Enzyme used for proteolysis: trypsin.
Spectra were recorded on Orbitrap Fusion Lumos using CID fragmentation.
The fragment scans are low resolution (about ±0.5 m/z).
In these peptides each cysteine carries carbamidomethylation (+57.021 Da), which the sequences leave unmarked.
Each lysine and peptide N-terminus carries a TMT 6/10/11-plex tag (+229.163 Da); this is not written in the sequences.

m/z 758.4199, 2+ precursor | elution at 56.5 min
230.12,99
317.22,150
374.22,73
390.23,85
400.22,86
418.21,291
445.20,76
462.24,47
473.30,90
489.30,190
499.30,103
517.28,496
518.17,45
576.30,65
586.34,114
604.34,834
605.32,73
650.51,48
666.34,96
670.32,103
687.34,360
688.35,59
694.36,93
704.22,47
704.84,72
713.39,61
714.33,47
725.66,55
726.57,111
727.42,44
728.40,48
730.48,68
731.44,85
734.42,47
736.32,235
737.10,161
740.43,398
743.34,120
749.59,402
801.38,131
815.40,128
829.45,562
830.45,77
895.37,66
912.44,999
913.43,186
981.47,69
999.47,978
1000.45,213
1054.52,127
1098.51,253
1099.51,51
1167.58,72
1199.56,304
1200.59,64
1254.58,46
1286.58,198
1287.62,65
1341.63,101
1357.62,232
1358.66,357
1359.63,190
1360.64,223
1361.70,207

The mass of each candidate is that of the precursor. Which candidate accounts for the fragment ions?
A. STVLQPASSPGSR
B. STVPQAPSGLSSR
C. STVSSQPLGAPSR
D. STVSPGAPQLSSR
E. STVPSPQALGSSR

Select D (STVSPGAPQLSSR).

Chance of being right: 0.99
Annotated peaks: 317.22 = b1, 390.23 = a2, 400.22 = b2-H2O, 418.21 = b2, 445.20 = y4-NH3, 462.24 = y4, 489.30 = a3, 499.30 = b3-H2O, 517.28 = b3, 518.17 = b3 isotope, 576.30 = a4, 586.34 = b4-H2O, 604.34 = b4, 605.32 = b4 isotope, 670.32 = y6-NH3, 687.34 = y6, 688.35 = y6 isotope, 730.48 = a6, 740.43 = b6-H2O, 749.59 = prec-H2O(2+), 815.40 = y8, 829.45 = b7, 830.45 = b7 isotope, 895.37 = y9-NH3, 912.44 = y9, 913.43 = y9 isotope, 981.47 = y10-H2O, 999.47 = y10, 1000.45 = y10 isotope, 1054.52 = b9, 1098.51 = y11, 1099.51 = y11 isotope, 1167.58 = b10, 1199.56 = y12, 1200.59 = y12 isotope, 1254.58 = b11, 1341.63 = b12